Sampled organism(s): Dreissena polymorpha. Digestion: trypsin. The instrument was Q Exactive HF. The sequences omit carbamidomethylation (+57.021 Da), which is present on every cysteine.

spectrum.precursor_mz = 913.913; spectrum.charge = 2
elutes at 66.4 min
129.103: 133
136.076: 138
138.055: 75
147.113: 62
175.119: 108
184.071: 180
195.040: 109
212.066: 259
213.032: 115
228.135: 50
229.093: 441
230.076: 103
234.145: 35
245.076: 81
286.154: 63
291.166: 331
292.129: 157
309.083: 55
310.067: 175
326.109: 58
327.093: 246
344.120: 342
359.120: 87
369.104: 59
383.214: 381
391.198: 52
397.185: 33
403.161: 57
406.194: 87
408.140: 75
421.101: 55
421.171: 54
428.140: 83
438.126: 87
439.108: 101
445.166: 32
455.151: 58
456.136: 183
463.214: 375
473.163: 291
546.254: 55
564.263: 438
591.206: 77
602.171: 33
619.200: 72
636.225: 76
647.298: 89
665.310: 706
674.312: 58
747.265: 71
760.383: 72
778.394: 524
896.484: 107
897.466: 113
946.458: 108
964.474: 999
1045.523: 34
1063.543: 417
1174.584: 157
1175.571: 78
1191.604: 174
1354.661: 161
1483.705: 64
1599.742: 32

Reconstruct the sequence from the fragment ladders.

A precursor at m/z 913.913 with charge 2+ means a neutral mass of 1825.811 Da.

y ions in order from the C-terminus, measured from water plus a proton (19.018):
y1 147.113: +128.095 = K
y2 234.145: +87.032 = S
y3 291.166: +57.021 = G
y4 406.194: +115.028 = D
y5 463.214: +57.020 = G
y6 564.263: +101.049 = T
y7 665.310: +101.047 = T
y8 778.394: +113.084 = L/I
y9 964.474: +186.080 = W
y10 1063.543: +99.069 = V
y11 1191.604: +128.061 = Q
y12 1354.661: +163.057 = Y
y13 1483.705: +129.044 = E
Interval from the last y ion to the full peptide (MH+): 343.11 = residues left unassigned

b ladder, read from the N-terminal end, beginning with a proton (1.007):
b2 229.093: +228.086 = a mass that would fit M + P, or N + N
b3 344.120: +115.027 = D
b4 473.163: +129.043 = E
b5 636.225: +163.062 = Y

So far the sequence reads {228.086}DEYQVWLTTGDGSK, with masses in place of the unread parts. Any L could be I.

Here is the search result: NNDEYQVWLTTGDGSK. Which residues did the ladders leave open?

Gap 228.086 -> NN (228.086)
Peptide mass: 1825.812 Da (calculated).

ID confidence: confident, 99%
Annotated peaks: 129.10 [y1-18] | 136.08 [imm Y] | 147.11 [y1] | 212.07 [b2-17] | 228.14 [int QV] | 229.09 [b2] | 230.08 [int ND] | 234.15 [y2] | 245.08 [int DE] | 286.15 [int VW] | 291.17 [y3] | 292.13 [int YQ] | 326.11 [b3-18] | 327.09 [b3-17] | 344.12 [b3] | 359.12 [int NDE] | 391.20 [int YQV] | 403.16 [int EYQ-18] | 406.19 [y4] | 408.14 [int DEY] | 421.17 [int EYQ] | 445.17 [a4] | 455.15 [b4-18] | 456.14 [b4-17] | 463.21 [y5] | 473.16 [b4] | 546.25 [y6-18] | 564.26 [y6] | 619.20 [b5-17] | 636.23 [b5] | 647.30 [y7-18] | 665.31 [y7] | 747.27 [b6-17] | 760.38 [y8-18] | 778.39 [y8] | 946.46 [y9-18] | 964.47 [y9] | 1045.52 [y10-18] | 1063.54 [y10] | 1174.58 [y11-17] | 1191.60 [y11] | 1354.66 [y12] | 1483.71 [y13]